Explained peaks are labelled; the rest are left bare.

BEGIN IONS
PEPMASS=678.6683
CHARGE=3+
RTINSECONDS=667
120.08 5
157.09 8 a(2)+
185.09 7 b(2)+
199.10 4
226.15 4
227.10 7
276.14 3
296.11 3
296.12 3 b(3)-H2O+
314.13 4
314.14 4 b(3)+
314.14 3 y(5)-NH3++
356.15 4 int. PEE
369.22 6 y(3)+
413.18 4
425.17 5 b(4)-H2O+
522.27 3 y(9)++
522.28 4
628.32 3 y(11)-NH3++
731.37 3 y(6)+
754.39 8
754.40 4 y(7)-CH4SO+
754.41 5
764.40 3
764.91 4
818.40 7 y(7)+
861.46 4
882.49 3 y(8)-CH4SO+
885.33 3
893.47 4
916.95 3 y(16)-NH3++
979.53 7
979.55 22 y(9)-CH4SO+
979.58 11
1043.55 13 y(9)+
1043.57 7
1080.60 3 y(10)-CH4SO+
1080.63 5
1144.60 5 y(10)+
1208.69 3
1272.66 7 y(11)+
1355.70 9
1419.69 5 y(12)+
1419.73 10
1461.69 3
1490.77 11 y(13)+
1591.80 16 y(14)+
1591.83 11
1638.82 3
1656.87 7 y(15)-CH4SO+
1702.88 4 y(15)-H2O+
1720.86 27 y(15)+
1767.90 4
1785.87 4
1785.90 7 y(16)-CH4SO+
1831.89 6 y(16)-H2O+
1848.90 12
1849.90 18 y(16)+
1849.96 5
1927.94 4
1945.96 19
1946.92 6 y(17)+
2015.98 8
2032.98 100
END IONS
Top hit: SPEETAFQTPKSSQM[Oxidation]PRP
How sure: 0.99
Modifications: oxidation on M15; Mass error: +15.1 ppm; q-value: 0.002; From protein: Nucleoporin NDC1 (NDC1, Q9BTX1); Residues: 406-423; Species: Homo sapiens; Precursor neutral mass: 2032.983 Da; Residues the ladder does not order: P10-K11, S13-M15, P16-P18

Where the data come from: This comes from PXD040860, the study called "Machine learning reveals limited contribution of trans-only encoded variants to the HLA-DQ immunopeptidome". Species: Homo sapiens. Experimental condition: run type: fraction series; strain: IHW09061; material: HLA-homozygous B lymphoblastoid cells; medium: RPMI with 15% fetal bovine serum and sodium pyruvate; extract: HLA-DQ-bound peptides (SPVL3 antibody affinity eluate); fraction: RP-HPLC fraction 19. Enzyme field: none; sample not digested. Spectrometer: TripleTOF 5600.